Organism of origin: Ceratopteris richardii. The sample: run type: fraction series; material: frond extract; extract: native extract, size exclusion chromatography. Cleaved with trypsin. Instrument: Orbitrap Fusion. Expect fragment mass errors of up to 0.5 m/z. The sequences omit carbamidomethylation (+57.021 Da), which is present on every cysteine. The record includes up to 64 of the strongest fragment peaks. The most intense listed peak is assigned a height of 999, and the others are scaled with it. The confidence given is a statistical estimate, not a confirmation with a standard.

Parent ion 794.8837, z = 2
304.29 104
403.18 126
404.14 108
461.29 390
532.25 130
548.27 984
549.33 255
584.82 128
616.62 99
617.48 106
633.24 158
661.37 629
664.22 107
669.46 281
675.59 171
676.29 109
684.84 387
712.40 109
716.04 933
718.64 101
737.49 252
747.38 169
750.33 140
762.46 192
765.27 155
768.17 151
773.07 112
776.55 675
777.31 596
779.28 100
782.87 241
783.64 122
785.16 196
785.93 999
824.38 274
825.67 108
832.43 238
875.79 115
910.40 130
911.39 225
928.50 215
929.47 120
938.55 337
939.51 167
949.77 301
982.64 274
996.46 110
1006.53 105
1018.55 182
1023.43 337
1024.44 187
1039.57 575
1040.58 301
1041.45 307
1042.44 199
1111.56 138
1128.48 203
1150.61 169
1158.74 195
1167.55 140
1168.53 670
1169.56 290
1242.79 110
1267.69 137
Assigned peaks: y5 461.29 | y6 +S 548.27 | y7 +I 661.37 | y8 +Y 824.38 | y9 +N 938.55 | y10 +T 1039.57 | y11 +E 1168.53 | y11++ 584.82 | y12 +V 1267.69 | y13++ +T 684.84 | b7 765.27 | b8 +Y 928.50 | b9 +I 1041.45 | b10 +S 1128.48 | b4-H2O 403.18 | b5-H2O 532.25 | b6-H2O 633.24 | b7-H2O 747.38 | b8-H2O 910.40 | b8-NH3 911.39 | b9-H2O 1023.43 | b10-NH3 1111.56 | b11-H2O 1167.55 | p-H2O++ 785.93 | y6 isotope 549.33 | b8 isotope 929.47 | y9 isotope 939.51 | y10 isotope 1040.58 | b9 isotope 1042.44 | y11 isotope 1169.56
Candidate: GYTVETNYISGGATR
Confidence: 0.99
Formula: C68H105N19O25
Calculated monoisotopic mass: 1587.7529 Da
Precursor error: -0.0 ppm
Bond coverage: 9 of 14
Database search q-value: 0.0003
Source protein: Dirigent protein (KP509_26G050000, A0A8T2RNK7)
Observed mass: 1587.753 Da